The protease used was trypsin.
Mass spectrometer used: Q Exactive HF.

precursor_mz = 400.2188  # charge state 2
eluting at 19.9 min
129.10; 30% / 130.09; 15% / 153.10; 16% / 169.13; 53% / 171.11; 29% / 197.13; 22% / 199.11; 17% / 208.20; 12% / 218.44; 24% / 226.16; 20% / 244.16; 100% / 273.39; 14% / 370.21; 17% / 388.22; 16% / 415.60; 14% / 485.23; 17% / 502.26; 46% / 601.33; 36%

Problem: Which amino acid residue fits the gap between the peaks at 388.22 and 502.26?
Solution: Peak-to-peak difference 114.04; matches asparagine (N), residue mass 114.04.

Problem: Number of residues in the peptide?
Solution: It has 8 residues.

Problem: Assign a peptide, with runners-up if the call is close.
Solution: TPVNGSPK (very strong, 99%)

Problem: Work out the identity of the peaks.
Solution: [(129.10, "y1-H2O"), (130.09, "y1-NH3"), (169.13, "PV-CO internal"), (171.11, "a2"), (197.13, "PV internal"), (199.11, "b2"), (226.16, "y2-H2O"), (244.16, "y2"), (370.21, "y4-H2O"), (388.22, "y4"), (485.23, "y5-NH3"), (502.26, "y5"), (601.33, "y6")]

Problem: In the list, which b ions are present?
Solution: b2.